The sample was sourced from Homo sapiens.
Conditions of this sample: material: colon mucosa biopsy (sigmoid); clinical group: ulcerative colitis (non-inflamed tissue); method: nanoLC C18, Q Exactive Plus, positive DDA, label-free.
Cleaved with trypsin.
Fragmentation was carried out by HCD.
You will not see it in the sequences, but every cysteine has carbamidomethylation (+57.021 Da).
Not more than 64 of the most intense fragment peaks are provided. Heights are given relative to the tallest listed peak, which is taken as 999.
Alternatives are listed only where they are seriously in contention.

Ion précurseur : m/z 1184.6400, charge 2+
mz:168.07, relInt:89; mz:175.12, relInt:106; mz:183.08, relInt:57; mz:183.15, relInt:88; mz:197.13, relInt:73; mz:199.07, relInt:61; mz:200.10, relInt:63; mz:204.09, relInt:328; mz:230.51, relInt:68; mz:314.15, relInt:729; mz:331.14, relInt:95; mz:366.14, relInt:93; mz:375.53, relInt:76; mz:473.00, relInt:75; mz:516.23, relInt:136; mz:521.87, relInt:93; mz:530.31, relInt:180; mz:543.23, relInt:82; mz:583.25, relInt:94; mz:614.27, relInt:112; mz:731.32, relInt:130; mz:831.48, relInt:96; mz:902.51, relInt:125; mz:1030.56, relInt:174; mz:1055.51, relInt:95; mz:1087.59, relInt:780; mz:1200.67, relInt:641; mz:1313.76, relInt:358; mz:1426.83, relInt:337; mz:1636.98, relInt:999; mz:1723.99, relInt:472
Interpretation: NAQMAQSPILLLGGAASTLLQNR with an M+1 precursor
Estimated probability: 45%
Not ruled out: NAQMAQ[Deamidated]SPILLLGGAASTLLQNR (45%)
The extra dalton could be deamidation or an isotope peak.
From protein: 2-hydroxyacyl-CoA lyase 2 (ILVBL, A1L0T0)
Protein's organism: Homo sapiens
Marked peaks (best match):
* 175.12 = y1
* 200.10 = int AQ
* 314.15 = b3
* 516.23 = b5
* 530.31 = y4
* 731.32 = b7
* 831.48 = y7
* 902.51 = y8
* 1030.56 = y10
* 1087.59 = y11
* 1200.67 = y12
* 1313.76 = y13
* 1426.83 = y14
* 1636.98 = y16
* 1723.99 = y17